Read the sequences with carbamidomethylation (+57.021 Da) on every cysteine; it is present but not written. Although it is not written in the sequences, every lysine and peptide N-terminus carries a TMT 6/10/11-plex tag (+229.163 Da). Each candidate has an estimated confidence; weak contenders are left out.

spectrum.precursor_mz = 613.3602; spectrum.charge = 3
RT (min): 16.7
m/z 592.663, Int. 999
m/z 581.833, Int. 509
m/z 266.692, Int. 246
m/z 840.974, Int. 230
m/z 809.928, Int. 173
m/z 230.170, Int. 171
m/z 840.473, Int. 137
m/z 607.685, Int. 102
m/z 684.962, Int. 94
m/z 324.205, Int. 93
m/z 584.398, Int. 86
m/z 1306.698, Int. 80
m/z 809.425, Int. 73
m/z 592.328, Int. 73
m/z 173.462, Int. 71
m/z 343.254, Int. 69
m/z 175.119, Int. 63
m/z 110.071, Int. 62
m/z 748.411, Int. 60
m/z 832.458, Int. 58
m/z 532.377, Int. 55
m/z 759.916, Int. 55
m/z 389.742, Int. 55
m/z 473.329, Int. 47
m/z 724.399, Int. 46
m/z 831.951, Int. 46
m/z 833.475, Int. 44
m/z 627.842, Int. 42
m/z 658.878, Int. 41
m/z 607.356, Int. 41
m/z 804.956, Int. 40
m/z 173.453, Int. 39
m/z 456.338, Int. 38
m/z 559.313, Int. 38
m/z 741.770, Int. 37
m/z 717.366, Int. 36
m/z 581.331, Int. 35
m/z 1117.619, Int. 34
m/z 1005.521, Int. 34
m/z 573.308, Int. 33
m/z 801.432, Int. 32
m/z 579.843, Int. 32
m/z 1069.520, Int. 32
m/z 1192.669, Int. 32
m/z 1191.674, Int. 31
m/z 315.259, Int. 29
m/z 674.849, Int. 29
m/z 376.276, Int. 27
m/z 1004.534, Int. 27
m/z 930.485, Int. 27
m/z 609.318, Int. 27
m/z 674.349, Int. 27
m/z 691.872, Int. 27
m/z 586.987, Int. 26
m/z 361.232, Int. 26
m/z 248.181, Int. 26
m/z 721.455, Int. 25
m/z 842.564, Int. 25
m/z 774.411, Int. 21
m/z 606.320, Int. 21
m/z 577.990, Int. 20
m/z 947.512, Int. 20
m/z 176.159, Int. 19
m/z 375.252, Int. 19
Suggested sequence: LLQHGINADDKR, probability 99%
Modifications: only the fixed ones | Chemical formula: C74[13C]8H138N22[15N]2O23 | Precursor mass error: +0.6 ppm | Explained intensity: 32% | Backbone bonds with an ion: 10 of 11 | Observed mass: 1837.059 Da
Labelled peaks:
* 110.071 = imm(H)
* 175.119 = y1+
* 230.170 = tag ion
* 266.692 = y2++
* 315.259 = a1+
* 324.205 = y3++
* 343.254 = b1+
* 361.232 = b4++
* 389.742 = b5++
* 456.338 = b2+
* 532.377 = y2+
* 559.313 = y8++
* 584.398 = b3+
* 607.356 = precursor-H2O+++
* 607.685 = precursor-NH3+++
* 627.842 = y9++
* 691.872 = y10++
* 721.455 = b4+
* 748.411 = y11++
* 833.475 = y5+
* 930.485 = y6-NH3+
* 947.512 = y6+
* 1117.619 = y8+
* 1191.674 = b9+
* 1192.669 = b9+ isotope
* 1306.698 = b10+

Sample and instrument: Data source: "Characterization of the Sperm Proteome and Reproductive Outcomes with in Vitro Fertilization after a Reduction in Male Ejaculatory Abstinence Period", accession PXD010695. The analysed material came from Homo sapiens. Sample details: material: sperm from semen; clinical group: normal. Protease for the digest: trypsin. Setup: Orbitrap Fusion, HCD.